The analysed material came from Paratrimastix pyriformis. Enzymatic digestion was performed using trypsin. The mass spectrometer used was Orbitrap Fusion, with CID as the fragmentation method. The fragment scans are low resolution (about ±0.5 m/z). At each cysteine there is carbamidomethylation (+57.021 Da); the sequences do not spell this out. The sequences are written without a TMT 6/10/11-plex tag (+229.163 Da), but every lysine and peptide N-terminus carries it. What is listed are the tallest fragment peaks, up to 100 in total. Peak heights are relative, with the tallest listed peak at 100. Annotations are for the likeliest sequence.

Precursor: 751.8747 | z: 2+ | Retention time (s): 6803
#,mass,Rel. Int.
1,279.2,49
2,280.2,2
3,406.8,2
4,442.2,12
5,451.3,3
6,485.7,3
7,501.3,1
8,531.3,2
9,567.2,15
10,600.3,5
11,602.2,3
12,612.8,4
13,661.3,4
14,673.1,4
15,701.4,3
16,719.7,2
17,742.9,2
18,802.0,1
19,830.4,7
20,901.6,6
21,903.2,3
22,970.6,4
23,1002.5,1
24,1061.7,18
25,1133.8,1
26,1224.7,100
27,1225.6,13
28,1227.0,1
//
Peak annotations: y2 at 279.2, y3 at 442.2, b3 at 501.3, b4 at 600.3, y4 at 602.2, y5 at 673.1, b5 at 701.4, b6 at 830.4, b7 at 901.6, y7 at 903.2, b8 at 1061.7, b9 at 1224.7, b9 isotope at 1225.6
Ranked matches:
1) TGIVTEACYPY: near certain, 99%
Elemental formula: C65[13C]4H104N13[15N]O21S
Monoisotopic mass: 1501.7326 Da
Mass error: +1.5 ppm
Bond coverage: 7 of 10
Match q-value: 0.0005
Measured neutral mass: 1501.735 Da
Specificity: one end was not made by the enzyme
Order not fixed by the main ion series: T1-I3, P10-Y11